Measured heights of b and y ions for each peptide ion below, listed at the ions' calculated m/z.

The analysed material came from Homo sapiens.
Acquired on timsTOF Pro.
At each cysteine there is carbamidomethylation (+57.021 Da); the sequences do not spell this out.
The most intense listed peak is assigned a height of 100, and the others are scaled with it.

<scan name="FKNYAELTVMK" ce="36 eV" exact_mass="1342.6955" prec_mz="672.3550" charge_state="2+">
<moz>276.171 390.214 478.269 591.353 720.396 791.433 1068.539 1196.634</moz>
<relInt>77 100 54 95 64 96 18 42</relInt>
<ion>"b2" "b3" "y4" "y5" "y6" "y7" "y9" "y10"</ion>
</scan>

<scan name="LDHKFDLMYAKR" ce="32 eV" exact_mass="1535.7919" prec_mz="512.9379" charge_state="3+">
<moz>374.251 378.687 537.314 586.318 641.341 654.848 668.355 756.367 869.452 896.466 1043.534</moz>
<relInt>23 36 100 15 55 32 20 26 16 27 9</relInt>
<ion>"y3" "b6²⁺" "y4" "y9²⁺" "b5" "y10²⁺" "y5" "b6" "b7" "y7" "y8"</ion>
</scan>

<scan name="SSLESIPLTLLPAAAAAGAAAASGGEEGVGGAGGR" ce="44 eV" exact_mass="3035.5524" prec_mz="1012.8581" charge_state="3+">
<moz>360.199 417.220 474.242 504.230 573.310 616.287 617.314 630.332 759.374 827.451 888.417 928.499 945.438 998.496 1002.460 1041.583 1089.492 1105.562 1160.529 1210.630 1231.566</moz>
<relInt>41 53 38 100 50 87 35 36 37 16 42 16 41 51 43 21 15 33 52 48 40</relInt>
<ion>"y4" "y5" "y6" "b5" "y7" "y15²⁺" "b6" "y8" "y9" "b8" "y10" "b9" "y11" "y25²⁺" "y12" "b10" "y13" "y27²⁺" "y14" "y29²⁺" "y15"</ion>
</scan>